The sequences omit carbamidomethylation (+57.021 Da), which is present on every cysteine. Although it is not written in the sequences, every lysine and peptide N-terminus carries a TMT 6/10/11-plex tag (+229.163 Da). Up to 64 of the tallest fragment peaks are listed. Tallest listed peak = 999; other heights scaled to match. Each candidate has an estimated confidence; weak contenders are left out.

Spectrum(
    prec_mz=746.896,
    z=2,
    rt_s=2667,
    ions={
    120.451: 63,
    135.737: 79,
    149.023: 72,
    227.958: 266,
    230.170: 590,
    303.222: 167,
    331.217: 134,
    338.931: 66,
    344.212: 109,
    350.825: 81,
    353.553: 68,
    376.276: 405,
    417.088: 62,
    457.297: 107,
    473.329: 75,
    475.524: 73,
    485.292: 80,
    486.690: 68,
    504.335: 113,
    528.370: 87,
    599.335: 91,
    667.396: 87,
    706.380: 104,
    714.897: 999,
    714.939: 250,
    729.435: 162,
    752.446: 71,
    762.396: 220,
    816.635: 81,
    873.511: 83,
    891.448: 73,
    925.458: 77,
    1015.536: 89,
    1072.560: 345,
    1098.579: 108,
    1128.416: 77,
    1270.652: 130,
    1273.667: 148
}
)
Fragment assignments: {"230.170": "intact tag", "303.222": "a1", "331.217": "b1", "376.276": "y1", "485.292": "b3-CH4SO", "504.335": "y2", "599.335": "b4-CH4SO", "667.396": "y3", "714.897": "precursor-CH4SO^2", "762.396": "b5-CH4SO", "925.458": "b6-CH4SO", "1015.536": "y6", "1098.579": "y7-CH4SO"}
Hits:
- TM(+15.99)ANYYQK - 99%
Mods: oxidation on M2; Molecular formula: C61[13C]8H107N13[15N]2O19S; Theoretical neutral mass: 1491.7797 Da; Bonds covered: 5 of 7; Species: Drosophila melanogaster; Residues the ladder does not order: A3-Y5

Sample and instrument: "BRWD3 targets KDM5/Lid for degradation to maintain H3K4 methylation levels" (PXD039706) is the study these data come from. Taxonomy: Drosophila melanogaster. Conditions of this sample: material: embryos; time: 18-24 h after egg laying; extract: anti-HA immunoprecipitation; mixed conditions: BRWD3-HA IP and Oregon-R control IP, 3 replicates each. The digest was prepared with trypsin. Instrument: Orbitrap Fusion (fragmentation by HCD).